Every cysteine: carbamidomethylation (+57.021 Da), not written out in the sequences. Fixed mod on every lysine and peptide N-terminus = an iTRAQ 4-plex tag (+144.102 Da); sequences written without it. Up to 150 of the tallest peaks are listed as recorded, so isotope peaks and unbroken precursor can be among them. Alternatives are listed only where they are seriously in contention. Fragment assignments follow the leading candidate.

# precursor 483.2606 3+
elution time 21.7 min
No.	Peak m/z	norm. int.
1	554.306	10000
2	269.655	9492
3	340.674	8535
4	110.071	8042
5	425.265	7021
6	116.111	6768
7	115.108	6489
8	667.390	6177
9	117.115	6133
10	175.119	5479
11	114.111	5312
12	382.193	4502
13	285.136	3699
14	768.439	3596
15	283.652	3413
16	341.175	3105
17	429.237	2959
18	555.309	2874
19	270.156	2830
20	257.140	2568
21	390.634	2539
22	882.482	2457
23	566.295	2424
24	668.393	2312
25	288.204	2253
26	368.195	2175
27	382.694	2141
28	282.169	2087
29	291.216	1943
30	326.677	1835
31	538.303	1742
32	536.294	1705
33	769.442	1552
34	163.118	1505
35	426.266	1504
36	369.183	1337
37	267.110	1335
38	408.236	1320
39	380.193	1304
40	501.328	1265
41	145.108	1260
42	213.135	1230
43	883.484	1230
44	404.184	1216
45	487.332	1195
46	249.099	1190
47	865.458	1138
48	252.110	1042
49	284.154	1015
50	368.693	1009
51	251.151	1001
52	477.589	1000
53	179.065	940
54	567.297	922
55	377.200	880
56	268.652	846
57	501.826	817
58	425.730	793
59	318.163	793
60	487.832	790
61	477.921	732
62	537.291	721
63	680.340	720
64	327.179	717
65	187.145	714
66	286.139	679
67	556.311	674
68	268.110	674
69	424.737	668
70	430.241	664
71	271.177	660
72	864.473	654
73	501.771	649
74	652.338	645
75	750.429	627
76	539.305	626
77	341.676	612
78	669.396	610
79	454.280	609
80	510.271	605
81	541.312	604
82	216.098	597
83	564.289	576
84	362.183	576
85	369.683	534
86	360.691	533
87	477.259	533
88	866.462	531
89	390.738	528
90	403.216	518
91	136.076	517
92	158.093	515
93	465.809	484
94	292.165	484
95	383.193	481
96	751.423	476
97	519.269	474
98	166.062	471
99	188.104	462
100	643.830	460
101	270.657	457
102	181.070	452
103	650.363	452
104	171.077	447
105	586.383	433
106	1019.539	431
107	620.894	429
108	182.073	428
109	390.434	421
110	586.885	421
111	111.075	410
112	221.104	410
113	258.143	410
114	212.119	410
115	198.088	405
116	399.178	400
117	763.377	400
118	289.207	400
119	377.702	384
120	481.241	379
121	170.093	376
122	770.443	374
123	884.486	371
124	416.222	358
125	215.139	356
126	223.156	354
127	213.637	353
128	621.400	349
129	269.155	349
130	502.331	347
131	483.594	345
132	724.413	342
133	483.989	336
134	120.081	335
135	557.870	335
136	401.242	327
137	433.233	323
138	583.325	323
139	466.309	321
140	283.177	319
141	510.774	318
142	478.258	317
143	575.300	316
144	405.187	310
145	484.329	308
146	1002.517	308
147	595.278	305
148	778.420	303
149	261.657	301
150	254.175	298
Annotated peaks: 175.119: y1 | 288.204: y2 | 425.265: y3 | 213.135: y3++ | 554.306: y4 | 667.390: y5 | 768.439: y6 | 882.482: y7 | 1019.539: y8 | 510.271: y8++ | 282.169: b1 | 429.237: b2 | 566.295: b3 | 283.652: b3++ | 680.340: b4 | 340.674: b4++ | 158.093: y1-NH3 | 271.177: y2-NH3 | 408.236: y3-NH3 | 536.294: y4-H2O | 268.652: y4-H2O++ | 650.363: y5-NH3 | 750.429: y6-H2O | 864.473: y7-H2O | 865.458: y7-NH3 | 433.233: y7-NH3++ | 1002.517: y8-NH3 | 575.300: y9-NH3++ | 763.377: b5-H2O | 382.193: b5-H2O++ | 254.175: a1 | 401.242: a2 | 538.303: a3 | 477.259: parent-H2O+++ | 477.589: parent-NH3+++ | 187.145: int(TL-CO) | 188.104: int(NT-CO) | 198.088: int(NT-H2O) | 215.139: int(TL) | 216.098: int(NT) | 223.156: int(HL-CO) | 249.099: int(EH-H2O) | 251.151: int(HL) | 252.110: int(HN) | 257.140: int(FH-CO) | 267.110: int(EH) | 285.136: int(FH) | 362.183: int(LEH-H2O) | 380.193: int(LEH) | 399.178: int(FHN) | 481.241: int(TLEH) | 110.071: imm(H) | 120.081: imm(F) | 145.108: intact tag | 114.111: reporter ion | 115.108: reporter ion | 116.111: reporter ion | 117.115: reporter ion | 111.075: imm(H) isotope | 213.637: y3++ isotope | 258.143: int(FH-CO) isotope | 269.155: y4-H2O++ isotope | 284.154: b3++ isotope | 286.139: int(FH) isotope | 289.207: y2 isotope | 341.175: b4++ isotope | 341.676: b4++ 2nd isotope | 382.694: b5-H2O++ isotope | 383.193: b5-H2O++ 2nd isotope | 426.266: y3 isotope | 430.241: b2 isotope | 477.921: parent-NH3+++ isotope | 478.258: parent-NH3+++ 2nd isotope | 510.774: y8++ isotope | 539.305: a3 isotope | 555.309: y4 isotope | 556.311: y4 2nd isotope | 567.297: b3 isotope | 668.393: y5 isotope | 669.396: y5 2nd isotope | 769.442: y6 isotope | 770.443: y6 2nd isotope | 866.462: y7-NH3 isotope | 883.484: y7 isotope | 884.486: y7 2nd isotope
Likeliest peptide: HFHNTLEHLR (99%)
Modified residues: only the fixed ones; Molecular formula: C62[13C]3H98N21[15N]O16; Matched intensity: 74%; Bonds covered: 9 of 9; Protein match: Vacuolar protein sorting-associated protein 35 (VPS35, Q96QK1); Residues: 769-778; Measured neutral mass: 1446.760 Da; Order taken from the database: none

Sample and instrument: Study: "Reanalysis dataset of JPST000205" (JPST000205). The sample comes from Homo sapiens. Recorded for this sample: strain: HCT116; material: cells; health: colorectal cancer; itraq mix: metastatic clone (116, 117) vs non-metastatic parent clone (114, 115). Protein cleavage by trypsin. Note that the instrument was LTQ Orbitrap Velos.